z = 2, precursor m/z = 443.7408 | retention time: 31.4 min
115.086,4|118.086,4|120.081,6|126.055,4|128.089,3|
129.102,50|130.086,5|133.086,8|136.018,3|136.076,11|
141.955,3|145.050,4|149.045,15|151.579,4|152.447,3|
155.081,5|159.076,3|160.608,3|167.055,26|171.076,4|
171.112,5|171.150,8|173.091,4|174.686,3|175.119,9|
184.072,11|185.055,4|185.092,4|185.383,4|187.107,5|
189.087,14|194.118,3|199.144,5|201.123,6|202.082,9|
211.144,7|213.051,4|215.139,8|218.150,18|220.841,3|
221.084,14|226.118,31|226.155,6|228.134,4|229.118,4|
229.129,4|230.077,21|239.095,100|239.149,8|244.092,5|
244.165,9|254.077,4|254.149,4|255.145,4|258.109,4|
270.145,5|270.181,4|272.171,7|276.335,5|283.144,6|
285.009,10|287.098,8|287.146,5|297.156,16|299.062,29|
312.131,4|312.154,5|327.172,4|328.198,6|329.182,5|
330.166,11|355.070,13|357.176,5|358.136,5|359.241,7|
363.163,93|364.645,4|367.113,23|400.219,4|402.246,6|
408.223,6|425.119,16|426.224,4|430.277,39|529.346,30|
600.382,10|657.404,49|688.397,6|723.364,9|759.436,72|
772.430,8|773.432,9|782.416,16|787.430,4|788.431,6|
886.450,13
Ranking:
* NDGAVALAR (confidence 0.99)
Molecular formula: C36H63N13O13; Calculated mass: 885.4668 Da; Precursor mass error: +0.2 ppm; Observed mass: 885.467 Da; Residues the ladder does not order: L7-A8
Fragment ions:
175.119 y1 +R
359.241 y3 +LA
430.277 y4 +A
529.346 y5 +V
600.382 y6 +A
657.404 y7 +G
772.430 y8 +D
230.077 b2 +ND
287.098 b3 +G
358.136 b4 +A
229.129 y2-NH3
213.051 b2-NH3
202.082 a2

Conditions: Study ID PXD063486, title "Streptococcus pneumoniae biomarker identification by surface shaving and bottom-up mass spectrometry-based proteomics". Sample: Streptococcus pneumoniae. Sample details: strain: CCUG 17113; material: intact cells (surface-shaved peptides); medium: Columbia agar with 5% horse blood; time: 18 h (stationary phase); extract: trypsin surface shaving; method: Orbitrap Fusion Lumos, DDA. For digestion, trypsin was used.